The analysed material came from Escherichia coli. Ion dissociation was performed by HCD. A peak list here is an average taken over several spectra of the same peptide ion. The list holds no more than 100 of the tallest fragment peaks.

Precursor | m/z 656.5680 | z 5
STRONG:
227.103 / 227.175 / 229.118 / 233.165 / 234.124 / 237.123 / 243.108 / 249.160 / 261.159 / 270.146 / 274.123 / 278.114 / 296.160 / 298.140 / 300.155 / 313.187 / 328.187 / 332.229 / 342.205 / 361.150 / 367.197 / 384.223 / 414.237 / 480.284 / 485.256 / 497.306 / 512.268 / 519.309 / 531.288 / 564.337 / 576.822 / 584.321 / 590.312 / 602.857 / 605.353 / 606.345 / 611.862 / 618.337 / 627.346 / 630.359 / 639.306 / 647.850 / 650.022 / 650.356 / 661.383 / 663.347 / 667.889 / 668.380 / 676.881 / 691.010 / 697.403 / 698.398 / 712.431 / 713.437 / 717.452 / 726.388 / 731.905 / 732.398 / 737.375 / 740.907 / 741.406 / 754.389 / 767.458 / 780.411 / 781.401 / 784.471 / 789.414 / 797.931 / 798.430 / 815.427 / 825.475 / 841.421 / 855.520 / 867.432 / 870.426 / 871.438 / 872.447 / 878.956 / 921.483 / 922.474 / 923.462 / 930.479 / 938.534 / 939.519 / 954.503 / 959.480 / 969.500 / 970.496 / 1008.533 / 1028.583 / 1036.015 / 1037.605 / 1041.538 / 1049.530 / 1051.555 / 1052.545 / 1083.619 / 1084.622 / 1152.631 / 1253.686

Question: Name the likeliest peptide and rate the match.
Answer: QALAILQGLKADVVTYNQVTDVQILHDKGK
Probability correct: 98%

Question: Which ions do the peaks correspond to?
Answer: 296.160 b3-NH3, 313.187 b3, 332.229 y3, 367.197 b4-NH3, 384.223 b4, 414.237 internal KADV, 480.284 b5-NH3, 497.306 b5, 519.309 y9++, 576.822 y10++, 584.321 y5, 602.857 b12-H2O++, 611.862 b12++, 618.337 y11-H2O++, 627.346 y11++, 676.881 y12++, 697.403 y6, 698.398 y6 isotope, 731.905 y13-H2O++, 732.398 y13-NH3++, 740.907 y13++, 741.406 y13++ isotope, 789.414 y14-NH3++, 797.931 y14++, 798.430 y14++ isotope, 938.534 y8, 1037.605 y9, 1152.631 y10, 1253.686 y11

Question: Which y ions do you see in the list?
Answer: y3, y5, y6, y8, y9, y10, y11, y12, y13 and y14.